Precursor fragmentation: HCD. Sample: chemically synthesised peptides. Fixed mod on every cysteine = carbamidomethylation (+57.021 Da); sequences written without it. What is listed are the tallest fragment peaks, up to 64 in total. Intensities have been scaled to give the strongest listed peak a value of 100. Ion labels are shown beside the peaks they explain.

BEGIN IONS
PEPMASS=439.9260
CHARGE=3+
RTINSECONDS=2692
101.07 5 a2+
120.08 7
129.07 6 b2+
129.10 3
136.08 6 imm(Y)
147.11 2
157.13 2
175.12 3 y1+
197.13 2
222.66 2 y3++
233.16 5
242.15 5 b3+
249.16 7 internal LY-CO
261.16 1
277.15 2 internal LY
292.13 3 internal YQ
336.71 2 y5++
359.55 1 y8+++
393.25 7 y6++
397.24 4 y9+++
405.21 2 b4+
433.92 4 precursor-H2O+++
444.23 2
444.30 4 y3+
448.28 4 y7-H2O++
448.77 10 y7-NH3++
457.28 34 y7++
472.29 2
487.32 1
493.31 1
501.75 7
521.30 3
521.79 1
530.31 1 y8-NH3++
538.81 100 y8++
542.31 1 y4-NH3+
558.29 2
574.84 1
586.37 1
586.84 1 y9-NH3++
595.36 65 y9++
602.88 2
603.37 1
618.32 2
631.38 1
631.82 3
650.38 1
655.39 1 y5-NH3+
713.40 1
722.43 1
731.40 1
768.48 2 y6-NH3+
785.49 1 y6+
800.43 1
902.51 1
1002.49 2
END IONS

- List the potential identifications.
  GALYQLIDRIR (0.99)